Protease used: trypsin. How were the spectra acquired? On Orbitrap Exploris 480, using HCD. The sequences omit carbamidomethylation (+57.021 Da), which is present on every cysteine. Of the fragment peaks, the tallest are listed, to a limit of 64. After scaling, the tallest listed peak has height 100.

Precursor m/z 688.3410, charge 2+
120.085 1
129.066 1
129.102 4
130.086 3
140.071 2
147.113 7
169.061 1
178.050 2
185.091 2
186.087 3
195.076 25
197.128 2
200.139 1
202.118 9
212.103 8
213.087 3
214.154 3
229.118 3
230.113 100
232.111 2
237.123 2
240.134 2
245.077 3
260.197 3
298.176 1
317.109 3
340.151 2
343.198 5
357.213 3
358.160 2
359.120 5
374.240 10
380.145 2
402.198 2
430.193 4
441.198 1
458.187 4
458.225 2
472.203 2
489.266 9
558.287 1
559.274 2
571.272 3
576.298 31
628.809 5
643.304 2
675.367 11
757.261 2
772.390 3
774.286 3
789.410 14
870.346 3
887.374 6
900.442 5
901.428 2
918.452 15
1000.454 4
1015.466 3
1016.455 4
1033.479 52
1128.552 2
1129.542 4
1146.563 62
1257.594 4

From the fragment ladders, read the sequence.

Precursor neutral mass is 1374.667 Da (m/z 688.3410, charge state 2+).

y ions read from the C-terminal end; the starting point is water plus a proton (19.018):
y1 147.113: +128.095 = K
y2 260.197: +113.084 = L/I
y3 374.240: +114.043 = N
y4 489.266: +115.026 = D
y5 576.298: +87.032 = S
y6 675.367: +99.069 = V
y7 789.410: +114.043 = N
y8 918.452: +129.042 = E
y9 1033.479: +115.027 = D
y10 1146.563: +113.084 = L/I
Beyond the last y ion, up to the whole peptide (MH+): 229.11 = possibly Q + T

b series read N-terminus first; origin at a proton (1.007):
b2 230.113: +229.106 = possibly Q + T
b3 343.198: +113.085 = L/I
b4 458.225: +115.027 = D

Reading, N- to C-terminus: {229.106}LDENVSDNLK (unresolved stretches are given as masses). L is written for L/I.

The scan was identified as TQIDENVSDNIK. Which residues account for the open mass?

Gap 229.106 -> TQ (229.106)
Whole peptide: calculated 1374.663 Da, measured 1374.667.

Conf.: 99%
Matched peaks: 147.113 (y1), 260.197 (y2), 374.240 (y3), 489.266 (y4), 576.298 (y5), 675.367 (y6), 789.410 (y7), 918.452 (y8), 1033.479 (y9), 1146.563 (y10), 230.113 (b2), 343.198 (b3), 458.225 (b4), 129.102 (y1-H2O), 130.086 (y1-NH3), 357.213 (y3-NH3), 558.287 (y5-H2O), 559.274 (y5-NH3), 772.390 (y7-NH3), 900.442 (y8-H2O), 901.428 (y8-NH3), 1015.466 (y9-H2O), 1016.455 (y9-NH3), 1128.552 (y10-H2O), 1129.542 (y10-NH3), 1257.594 (y11-NH3), 628.809 (y11-H2O(2+)), 212.103 (b2-H2O), 213.087 (b2-NH3), 441.198 (b4-NH3), 202.118 (a2), 229.118 (int. ID), 245.077 (int. DE), 317.109 (int. SDN), 340.151 (int. IDE-H2O), 358.160 (int. IDE), 359.120 (int. DEN), 430.193 (int. ENVS), 458.187 (int. DENV), 472.203 (int. IDEN)